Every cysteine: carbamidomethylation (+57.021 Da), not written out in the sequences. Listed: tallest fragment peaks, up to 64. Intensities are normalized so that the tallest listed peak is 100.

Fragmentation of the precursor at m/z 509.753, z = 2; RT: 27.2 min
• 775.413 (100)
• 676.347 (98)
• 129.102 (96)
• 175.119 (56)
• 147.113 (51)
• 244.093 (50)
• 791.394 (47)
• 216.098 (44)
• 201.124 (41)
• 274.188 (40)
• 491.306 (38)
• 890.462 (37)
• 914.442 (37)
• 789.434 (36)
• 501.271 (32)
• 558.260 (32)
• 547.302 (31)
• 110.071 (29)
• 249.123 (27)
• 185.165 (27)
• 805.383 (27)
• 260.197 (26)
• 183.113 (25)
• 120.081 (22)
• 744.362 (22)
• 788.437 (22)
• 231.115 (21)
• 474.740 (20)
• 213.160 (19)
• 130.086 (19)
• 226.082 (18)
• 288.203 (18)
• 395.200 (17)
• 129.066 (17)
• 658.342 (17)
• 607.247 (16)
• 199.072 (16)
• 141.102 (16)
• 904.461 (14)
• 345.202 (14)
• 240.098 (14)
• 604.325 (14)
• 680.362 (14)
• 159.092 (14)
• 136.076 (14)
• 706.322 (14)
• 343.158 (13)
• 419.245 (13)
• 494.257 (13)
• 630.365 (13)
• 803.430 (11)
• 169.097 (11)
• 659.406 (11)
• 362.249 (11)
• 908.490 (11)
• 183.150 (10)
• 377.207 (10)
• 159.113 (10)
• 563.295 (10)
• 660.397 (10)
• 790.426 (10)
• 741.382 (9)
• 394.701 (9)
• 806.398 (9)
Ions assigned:
175.12 → y1+ +R
288.20 → y2+ +I
419.25 → y3+ +M
547.30 → y4+ +Q
676.35 → y5+ +E
775.41 → y6+ +V
904.46 → y7+ +E
244.09 → b2+ +NE
343.16 → b3+ +V
658.34 → y5-H2O+
226.08 → b2-H2O+
216.10 → a2+
Likeliest peptide: NEVEQMIR
Match probability: 99%
Molecular formula: C41H71N13O15S
Monoisotopic mass: 1017.4913 Da
Intensity explained: 29%
Cleavages seen: 7 of 7
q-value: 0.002
Source protein: Cytoplasmic dynein 1 heavy chain 1 (Dync1h1, Q9JHU4)
Organism: Mus musculus
Order not fixed by the main ion series: none

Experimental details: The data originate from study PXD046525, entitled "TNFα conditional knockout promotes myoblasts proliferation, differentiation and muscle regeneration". This one is from Mus musculus. The sample: material: primary myoblasts; genotype: floxed control (Tnf flox); time: 2 days differentiation; extract: cytoplasmic protein fraction. Enzymatic digestion was performed using trypsin. The fragmentation method was HCD, and the measurements were made on Orbitrap Exploris 480.